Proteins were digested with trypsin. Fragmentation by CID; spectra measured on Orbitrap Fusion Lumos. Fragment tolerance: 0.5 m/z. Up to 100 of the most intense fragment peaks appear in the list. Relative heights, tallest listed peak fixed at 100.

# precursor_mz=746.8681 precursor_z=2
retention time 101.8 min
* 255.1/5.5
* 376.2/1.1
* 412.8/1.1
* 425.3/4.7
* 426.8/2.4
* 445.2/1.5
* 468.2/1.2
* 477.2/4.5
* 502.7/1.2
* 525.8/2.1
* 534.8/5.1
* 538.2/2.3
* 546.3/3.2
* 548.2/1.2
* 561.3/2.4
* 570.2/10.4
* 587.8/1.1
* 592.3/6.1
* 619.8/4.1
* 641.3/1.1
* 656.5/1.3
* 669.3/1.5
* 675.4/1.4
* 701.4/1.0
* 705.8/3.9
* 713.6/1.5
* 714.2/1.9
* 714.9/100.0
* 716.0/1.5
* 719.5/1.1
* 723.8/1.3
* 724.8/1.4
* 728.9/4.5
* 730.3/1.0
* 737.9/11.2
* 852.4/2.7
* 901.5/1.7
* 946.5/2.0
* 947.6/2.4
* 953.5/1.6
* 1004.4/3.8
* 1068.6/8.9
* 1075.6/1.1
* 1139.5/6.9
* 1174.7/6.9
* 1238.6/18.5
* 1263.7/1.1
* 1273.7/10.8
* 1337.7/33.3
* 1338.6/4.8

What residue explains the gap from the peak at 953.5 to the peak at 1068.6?
A residue mass of 115.0, that of aspartate (D), matches the observed gap of 115.1.

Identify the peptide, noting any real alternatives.
(tmt)-SQM(ox)PYTDAVVH
Confidence: almost certain

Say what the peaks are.
255.1 [y2] | 425.3 [y4] | 592.3 [b3] | 852.4 [b5] | 953.5 [b6] | 1068.6 [b7] | 1139.5 [b8] | 1238.6 [b9] | 1337.7 [b10] | 737.9 [precursor-18^2] | 1338.6 [b10+i]

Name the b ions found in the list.
b3, b5, b6, b7, b8, b9 and b10.